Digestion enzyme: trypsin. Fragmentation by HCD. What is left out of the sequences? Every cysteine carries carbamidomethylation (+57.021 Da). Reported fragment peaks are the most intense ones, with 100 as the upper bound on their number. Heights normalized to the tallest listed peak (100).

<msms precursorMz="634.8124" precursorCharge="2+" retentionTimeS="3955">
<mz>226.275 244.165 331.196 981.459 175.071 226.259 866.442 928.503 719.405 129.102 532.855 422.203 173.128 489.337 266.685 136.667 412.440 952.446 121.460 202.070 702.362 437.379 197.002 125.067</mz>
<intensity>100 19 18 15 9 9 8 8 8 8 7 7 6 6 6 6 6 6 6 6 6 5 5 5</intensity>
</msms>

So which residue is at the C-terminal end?
Lysine, K.

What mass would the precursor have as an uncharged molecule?
Result 1267.610 Da; calc: (m/z − 1.00728) × 2.

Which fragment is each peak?
| m/z | ion |
|---|---|
| 244.165 | y2 +PK |
| 331.196 | y3 +S |
| 719.405 | y6 +QFL |
| 866.442 | y7 +M(ox) |
| 981.459 | y8 +D |
| 175.071 | b2 +SS |
| 129.102 | y1-H2O |

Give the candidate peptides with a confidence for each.
#1 SSLDM(ox)QFLSPK - 99%

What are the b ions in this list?
b2.

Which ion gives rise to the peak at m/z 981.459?
Assignment for m/z 981.459: y8, i.e. the last 8 residues (DMQFLSPK), charge 1+.